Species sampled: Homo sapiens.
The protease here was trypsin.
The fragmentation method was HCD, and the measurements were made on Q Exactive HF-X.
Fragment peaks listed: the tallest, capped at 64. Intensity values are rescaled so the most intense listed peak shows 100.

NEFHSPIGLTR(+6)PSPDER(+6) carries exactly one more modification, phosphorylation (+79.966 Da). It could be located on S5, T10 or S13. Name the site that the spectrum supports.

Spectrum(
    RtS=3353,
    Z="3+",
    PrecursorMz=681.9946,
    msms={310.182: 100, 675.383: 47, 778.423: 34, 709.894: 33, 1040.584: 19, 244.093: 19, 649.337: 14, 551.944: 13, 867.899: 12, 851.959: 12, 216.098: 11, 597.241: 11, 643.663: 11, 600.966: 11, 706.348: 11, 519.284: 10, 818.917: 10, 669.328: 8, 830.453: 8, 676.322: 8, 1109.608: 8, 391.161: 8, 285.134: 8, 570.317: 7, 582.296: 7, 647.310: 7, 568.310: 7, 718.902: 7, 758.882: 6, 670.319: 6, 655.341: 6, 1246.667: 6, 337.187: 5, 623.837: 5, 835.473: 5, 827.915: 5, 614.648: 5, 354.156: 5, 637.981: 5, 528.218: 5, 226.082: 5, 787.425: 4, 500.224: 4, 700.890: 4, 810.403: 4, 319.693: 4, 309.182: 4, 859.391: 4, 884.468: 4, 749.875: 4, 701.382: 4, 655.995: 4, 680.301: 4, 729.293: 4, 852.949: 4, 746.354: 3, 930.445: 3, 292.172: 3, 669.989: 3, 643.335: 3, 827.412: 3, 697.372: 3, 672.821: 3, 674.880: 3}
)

The modification is assigned to S5: NEFHS(ph)PIGLTR(+6)PSPDER(+6). ion(s): y10 2+ at 570.317 and y12 2+ at 675.383 | fits: S5 | does not fit: T10. Checked against y10 2+ at 570.317 and y12 2+ at 675.383: S5 fits, no fit for S13.

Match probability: 0.99
Ion assignments:
310.182  y2
706.348  y6
570.317  y10 2+
675.383  y12 2+
758.882  y13 2+
827.412  y14 2+
551.944  y14 3+
600.966  y15 3+
244.093  b2
391.161  b3
528.218  b4
867.899  b15 2+
292.172  y2-H2O
709.894  y13-H3PO4 2+
749.875  y13-H2O 2+
778.423  y14-H3PO4 2+
851.959  y15-H3PO4 2+
226.082  b2-H2O
597.241  b5-H3PO4
818.917  b15-H3PO4 2+
859.391  b15-NH3 2+
216.098  a2
500.224  a4
649.337  precursor-H3PO4 3+
676.322  precursor-NH3 3+
285.134  internal FH
827.915  y14 2+ M+1